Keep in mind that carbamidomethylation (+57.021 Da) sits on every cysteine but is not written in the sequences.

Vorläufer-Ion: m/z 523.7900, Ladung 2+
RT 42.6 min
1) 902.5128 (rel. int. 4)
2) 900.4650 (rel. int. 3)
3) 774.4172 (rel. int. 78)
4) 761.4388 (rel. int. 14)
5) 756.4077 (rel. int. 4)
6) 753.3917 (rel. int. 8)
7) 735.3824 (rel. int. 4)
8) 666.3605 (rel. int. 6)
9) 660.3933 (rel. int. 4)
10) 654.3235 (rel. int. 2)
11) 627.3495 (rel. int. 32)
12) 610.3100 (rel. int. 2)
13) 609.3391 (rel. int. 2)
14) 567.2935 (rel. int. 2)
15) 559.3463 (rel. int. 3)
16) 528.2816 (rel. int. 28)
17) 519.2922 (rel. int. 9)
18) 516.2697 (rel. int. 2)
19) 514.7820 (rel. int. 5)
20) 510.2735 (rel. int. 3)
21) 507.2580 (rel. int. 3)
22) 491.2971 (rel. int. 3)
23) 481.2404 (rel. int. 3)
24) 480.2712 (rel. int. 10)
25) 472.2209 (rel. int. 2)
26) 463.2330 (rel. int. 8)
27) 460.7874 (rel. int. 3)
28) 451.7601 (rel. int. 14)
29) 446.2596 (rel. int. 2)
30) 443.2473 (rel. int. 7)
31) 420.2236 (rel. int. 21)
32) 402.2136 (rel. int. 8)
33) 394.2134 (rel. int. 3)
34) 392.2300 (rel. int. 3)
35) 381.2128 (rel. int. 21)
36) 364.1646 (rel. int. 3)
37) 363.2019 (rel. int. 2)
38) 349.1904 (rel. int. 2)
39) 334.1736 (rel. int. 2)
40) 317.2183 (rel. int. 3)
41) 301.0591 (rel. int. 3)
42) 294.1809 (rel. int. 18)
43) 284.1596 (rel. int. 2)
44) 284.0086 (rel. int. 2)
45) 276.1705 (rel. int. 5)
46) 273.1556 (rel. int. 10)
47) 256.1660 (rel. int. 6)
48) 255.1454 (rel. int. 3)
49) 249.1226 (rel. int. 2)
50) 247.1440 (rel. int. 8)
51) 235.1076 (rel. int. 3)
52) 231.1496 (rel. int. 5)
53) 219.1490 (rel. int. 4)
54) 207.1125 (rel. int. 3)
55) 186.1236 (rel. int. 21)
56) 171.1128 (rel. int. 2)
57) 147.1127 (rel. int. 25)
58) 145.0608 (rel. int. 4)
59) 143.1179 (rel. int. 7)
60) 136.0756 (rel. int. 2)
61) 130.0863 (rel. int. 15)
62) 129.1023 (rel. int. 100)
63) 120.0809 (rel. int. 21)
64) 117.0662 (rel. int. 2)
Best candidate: SGKFVFSFK
Est. probability: 90%
Mods: none
Elemental formula: C52H75N11O12
Error: +5.5 ppm
Matched intensity: 86%
Backbone bonds with an ion: 8 of 8
Measured neutral mass: 1045.565 Da
Order not shown by the fragments: none
Matched peaks:
117.0662: a_2
120.0809: immonium F
129.1023: y_1-H2O
130.0863: y_1-NH3
145.0608: b_2
147.1127: y_1
186.1236: internal GK
207.1125: internal FS-CO
219.1490: internal FV-CO
235.1076: internal FS
247.1440: internal FV
255.1454: b_3-H2O
273.1556: b_3
276.1705: y_2-H2O
294.1809: y_2
334.1736: internal VFS
363.2019: y_3-H2O
381.2128: y_3
392.2300: a_4
394.2134: internal FVF
402.2136: b_4-H2O
420.2236: b_4
443.2473: y_7-NH3++
451.7601: y_7++
480.2712: y_8++
481.2404: internal FVFS
491.2971: a_5
510.2735: y_4-H2O
514.7820: precursor-H2O++
519.2922: b_5
528.2816: y_4
609.3391: y_5-H2O
627.3495: y_5
666.3605: b_6
735.3824: b_7-H2O
753.3917: b_7
756.4077: y_6-H2O
774.4172: y_6
900.4650: b_8
902.5128: y_7

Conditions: The sample was prepared from Homo sapiens. Proteolysis was carried out with trypsin. MS/MS fragmentation: HCD.